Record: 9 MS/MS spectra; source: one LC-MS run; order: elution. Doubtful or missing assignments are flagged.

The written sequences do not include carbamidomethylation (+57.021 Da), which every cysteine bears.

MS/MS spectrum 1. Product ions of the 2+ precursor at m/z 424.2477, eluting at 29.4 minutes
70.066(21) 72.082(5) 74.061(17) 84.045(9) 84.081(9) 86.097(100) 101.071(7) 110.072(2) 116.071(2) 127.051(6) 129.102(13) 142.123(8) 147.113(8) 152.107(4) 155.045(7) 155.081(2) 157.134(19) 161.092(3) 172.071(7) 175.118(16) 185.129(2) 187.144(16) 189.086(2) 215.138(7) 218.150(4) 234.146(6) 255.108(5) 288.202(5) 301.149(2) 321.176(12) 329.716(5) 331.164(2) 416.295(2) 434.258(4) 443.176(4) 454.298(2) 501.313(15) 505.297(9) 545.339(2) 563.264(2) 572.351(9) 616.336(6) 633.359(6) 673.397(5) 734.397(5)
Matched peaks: 86.097 = immonium L/I, 157.134 = internal AL-CO, 74.061 = immonium T, 187.144 = a2, 129.102 = y1-H2O, 321.176 = y3, 505.297 = y5, 84.045 = immonium Q-NH3, 84.081 = immonium K-NH3, 147.113 = y1, 101.071 = immonium Q, 215.138 = b2, 234.146 = y2, 633.359 = y6, 616.336 = y6-NH3, 734.397 = y7, 434.258 = y4, 185.129 = internal AL, 301.149 = internal TQA
Proposed sequence: LTQALSSK
Reliability: 99%
Lower-ranked matches: none found
Matched intensity: 64% | Residues whose order the peaks leave open: none

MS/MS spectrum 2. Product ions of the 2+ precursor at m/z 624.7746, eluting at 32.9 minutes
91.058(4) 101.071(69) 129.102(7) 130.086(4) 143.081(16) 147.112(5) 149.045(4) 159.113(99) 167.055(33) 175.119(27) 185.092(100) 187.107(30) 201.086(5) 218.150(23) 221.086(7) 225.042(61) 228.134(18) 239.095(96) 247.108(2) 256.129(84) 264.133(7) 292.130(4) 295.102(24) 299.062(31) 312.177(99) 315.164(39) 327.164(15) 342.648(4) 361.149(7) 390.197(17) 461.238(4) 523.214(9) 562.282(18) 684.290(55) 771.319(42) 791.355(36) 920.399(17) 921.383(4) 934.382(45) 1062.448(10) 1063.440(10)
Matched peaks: 159.113 = a2, 312.177 = y2, 101.071 = immonium Q, 684.290 = y5, 934.382 = y7, 771.319 = y6, 315.164 = b3, 187.107 = b2, 175.119 = y1, 1062.448 = y8, 523.214 = y8-NH3++, 342.648 = y5++
Proposed sequence: SVQYSPCDHR
Reliability: 99%
Lower-ranked matches: none found
Matched intensity: 44% | Residues whose order the peaks leave open: S1-V2, P6-D8

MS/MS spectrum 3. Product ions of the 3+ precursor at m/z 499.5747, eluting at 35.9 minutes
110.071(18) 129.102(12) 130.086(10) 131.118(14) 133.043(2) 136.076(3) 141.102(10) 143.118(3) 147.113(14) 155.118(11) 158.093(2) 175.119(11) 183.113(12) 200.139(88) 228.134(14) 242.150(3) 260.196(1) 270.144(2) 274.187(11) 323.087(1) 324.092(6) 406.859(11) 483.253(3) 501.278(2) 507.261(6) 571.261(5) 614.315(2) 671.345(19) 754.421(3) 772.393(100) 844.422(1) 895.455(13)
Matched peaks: 110.071 = immonium H, 147.113 = y1, 129.102 = y1-H2O, 130.086 = y1-NH3, 507.261 = y4, 571.261 = y9++, 242.150 = b2, 133.043 = immonium C(cam), 260.196 = y2, 844.422 = y7
Proposed sequence: IQNHCSHLSCLK
Reliability: 90%
Lower-ranked matches: none found
Matched intensity: 18% | Residues whose order the peaks leave open: I1-Q2, H4-C5, S6-L8, S9-C10

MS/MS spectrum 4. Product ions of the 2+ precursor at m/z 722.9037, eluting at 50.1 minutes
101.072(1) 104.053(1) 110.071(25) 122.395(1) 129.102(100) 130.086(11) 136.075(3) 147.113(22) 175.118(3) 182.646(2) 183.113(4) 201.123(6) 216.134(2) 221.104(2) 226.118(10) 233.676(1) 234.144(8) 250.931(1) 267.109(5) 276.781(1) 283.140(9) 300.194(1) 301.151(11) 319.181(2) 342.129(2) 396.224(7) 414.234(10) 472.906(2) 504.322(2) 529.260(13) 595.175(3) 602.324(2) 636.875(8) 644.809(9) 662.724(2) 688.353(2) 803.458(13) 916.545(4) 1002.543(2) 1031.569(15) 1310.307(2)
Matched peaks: 129.102 = y1-H2O, 147.113 = y1, 1031.569 = y10, 803.458 = y8, 529.260 = b5, 130.086 = y1-NH3, 301.151 = b3, 414.234 = b4, 283.140 = b3-H2O, 636.875 = y12++, 396.224 = b4-H2O, 916.545 = y9, 300.194 = y3-NH3
Proposed sequence: GDKIDIGKDVSAVK
Reliability: 90%
Lower-ranked matches: none found
Matched intensity: 68% | Residues whose order the peaks leave open: G1-D2, G7-V13

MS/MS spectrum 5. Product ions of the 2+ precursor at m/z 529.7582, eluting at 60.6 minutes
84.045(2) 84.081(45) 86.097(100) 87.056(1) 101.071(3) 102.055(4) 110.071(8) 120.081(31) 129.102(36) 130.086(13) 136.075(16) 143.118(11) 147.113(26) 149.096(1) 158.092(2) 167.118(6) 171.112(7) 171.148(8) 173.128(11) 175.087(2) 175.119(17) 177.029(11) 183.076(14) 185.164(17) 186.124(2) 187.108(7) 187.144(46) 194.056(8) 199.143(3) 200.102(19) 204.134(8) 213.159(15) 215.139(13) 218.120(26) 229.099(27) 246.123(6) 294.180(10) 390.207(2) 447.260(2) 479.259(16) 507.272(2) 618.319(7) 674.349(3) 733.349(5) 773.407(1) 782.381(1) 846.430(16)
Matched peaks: none
Proposed sequence: no confident match

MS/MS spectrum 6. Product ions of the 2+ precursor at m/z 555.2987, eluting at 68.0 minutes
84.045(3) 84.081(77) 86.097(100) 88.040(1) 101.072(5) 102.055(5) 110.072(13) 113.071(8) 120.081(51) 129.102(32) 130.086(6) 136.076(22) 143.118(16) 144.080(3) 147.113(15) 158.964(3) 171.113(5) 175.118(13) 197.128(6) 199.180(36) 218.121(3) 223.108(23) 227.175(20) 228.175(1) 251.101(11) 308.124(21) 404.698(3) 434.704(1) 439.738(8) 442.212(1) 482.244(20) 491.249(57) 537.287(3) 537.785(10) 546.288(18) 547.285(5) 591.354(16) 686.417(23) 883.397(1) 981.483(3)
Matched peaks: none
Proposed sequence: unknown

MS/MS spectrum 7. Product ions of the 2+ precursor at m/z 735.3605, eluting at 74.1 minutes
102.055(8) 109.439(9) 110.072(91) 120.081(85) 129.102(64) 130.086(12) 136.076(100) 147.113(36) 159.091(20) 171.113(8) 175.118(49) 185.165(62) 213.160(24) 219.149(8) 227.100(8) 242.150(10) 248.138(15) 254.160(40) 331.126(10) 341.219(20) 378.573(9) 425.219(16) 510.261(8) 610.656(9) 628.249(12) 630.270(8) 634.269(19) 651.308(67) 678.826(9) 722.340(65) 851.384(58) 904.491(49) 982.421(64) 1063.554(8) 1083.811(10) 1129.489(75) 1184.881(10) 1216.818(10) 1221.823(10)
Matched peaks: 136.076 = immonium Y, 120.081 = immonium F, 1129.489 = y9, 651.308 = y5, 722.340 = y6, 982.421 = y8, 185.165 = a2, 851.384 = y7, 175.118 = y1, 213.160 = b2, 341.219 = b3, 425.219 = y3, 242.150 = internal LQ, 102.055 = immonium E, 227.100 = internal PE
Proposed sequence: VLQFMEAPEYSR
Reliability: 99%
Lower-ranked matches: none found
Matched intensity: 60% | Residues whose order the peaks leave open: V1-L2, P8-E9, Y10-S11

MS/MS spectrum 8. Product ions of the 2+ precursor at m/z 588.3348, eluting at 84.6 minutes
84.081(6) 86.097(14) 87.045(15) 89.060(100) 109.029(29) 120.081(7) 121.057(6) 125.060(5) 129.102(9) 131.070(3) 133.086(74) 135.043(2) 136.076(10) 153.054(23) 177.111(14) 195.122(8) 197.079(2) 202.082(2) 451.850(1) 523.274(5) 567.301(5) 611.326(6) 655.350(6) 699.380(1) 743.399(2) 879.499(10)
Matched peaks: none
Proposed sequence: unknown

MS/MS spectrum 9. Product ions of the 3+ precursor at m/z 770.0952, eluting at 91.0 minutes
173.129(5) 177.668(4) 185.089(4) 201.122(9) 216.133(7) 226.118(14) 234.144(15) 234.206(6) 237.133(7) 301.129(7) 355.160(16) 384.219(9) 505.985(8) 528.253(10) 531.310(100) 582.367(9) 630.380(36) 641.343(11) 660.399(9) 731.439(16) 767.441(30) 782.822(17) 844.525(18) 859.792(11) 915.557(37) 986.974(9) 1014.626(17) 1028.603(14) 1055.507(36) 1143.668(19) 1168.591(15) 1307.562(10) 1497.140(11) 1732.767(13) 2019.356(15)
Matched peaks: 531.310 = y5, 1055.507 = b10, 630.380 = y6, 767.441 = y7, 234.144 = y2, 1168.591 = b11, 641.343 = b12++, 528.253 = b10++, 201.122 = internal SI, 384.219 = y7++, 301.129 = internal HY, 216.133 = y2-H2O, 237.133 = internal HV, 173.129 = internal SI-CO, 185.089 = internal PS
Proposed sequence: TPGLHYTPTSILFLHVPSISK
Reliability: 90%
Lower-ranked matches: none found
Matched intensity: 52% | Residues whose order the peaks leave open: T1-S10, F13-L14, P17-I19, S20-K21

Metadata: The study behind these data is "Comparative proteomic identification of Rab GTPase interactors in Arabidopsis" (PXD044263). Organism(s): Arabidopsis thaliana. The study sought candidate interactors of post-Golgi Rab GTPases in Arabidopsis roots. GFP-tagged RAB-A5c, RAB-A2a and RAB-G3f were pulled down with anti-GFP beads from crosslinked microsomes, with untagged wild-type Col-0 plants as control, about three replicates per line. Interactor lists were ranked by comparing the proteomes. Sample details: strain: Col-0; material: roots; treatment: naphthyl acetic acid; dose: 5 µM; time: 3 days after treatment (17 days growth); medium: 0.3x Murashige and Skoog, 1% sucrose, liquid; extract: anti-GFP co-immunoprecipitation of crosslinked microsomes. Proteolysis: trypsin. Acquisition instrument: Q Exactive.